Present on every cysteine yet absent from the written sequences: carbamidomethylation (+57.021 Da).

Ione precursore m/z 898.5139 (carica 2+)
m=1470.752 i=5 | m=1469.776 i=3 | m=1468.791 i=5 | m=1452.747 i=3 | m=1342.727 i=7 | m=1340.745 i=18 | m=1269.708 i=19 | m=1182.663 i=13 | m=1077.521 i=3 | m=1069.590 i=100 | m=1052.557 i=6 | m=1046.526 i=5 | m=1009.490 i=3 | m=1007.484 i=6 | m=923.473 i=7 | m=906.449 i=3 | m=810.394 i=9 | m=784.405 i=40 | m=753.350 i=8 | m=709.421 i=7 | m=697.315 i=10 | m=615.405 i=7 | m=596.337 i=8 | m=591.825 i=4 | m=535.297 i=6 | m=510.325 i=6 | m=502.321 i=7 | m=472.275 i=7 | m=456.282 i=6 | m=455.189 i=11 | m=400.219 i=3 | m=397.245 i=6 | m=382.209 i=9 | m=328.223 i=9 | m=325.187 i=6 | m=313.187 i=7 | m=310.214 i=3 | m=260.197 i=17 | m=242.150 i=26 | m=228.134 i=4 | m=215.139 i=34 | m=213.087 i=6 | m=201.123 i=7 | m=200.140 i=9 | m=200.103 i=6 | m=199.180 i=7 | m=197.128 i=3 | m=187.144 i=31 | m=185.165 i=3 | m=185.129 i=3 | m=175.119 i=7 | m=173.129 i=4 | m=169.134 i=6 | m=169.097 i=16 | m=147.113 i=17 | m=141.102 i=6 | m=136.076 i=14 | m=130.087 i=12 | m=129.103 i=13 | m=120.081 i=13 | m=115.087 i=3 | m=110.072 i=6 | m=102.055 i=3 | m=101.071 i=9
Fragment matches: {"147.113": "y1", "260.197": "y2", "502.321": "y4", "615.405": "y5", "1069.590": "y9", "535.297": "y9++", "1182.663": "y10", "1269.708": "y11", "1340.745": "y12", "1468.791": "y13", "215.139": "b2", "328.223": "b3", "456.282": "b4", "129.103": "y1-H2O", "130.087": "y1-NH3", "1052.557": "y9-NH3", "197.128": "b2-H2O", "310.214": "b3-H2O", "596.337": "b6-H2O", "709.421": "b7-H2O", "187.144": "a2", "173.129": "internal SL-CO", "200.103": "internal QA", "201.123": "internal SL", "242.150": "internal LQ", "313.187": "internal LQA", "400.219": "internal LQAS", "455.189": "internal PQND", "697.315": "internal PQNDIE", "101.071": "immonium Q", "102.055": "immonium E"}
Best hit: TILQASLPQNDIEILK (99%)
PTMs: none
Calculated mass: 1795.0091 Da
Error: +2.3 ppm
Stretches of unproven order: T1-I2, P8-D11, E13-I14

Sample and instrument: Sample from Homo sapiens. The proteins underwent trypsin digestion. The spectra were recorded with HCD fragmentation.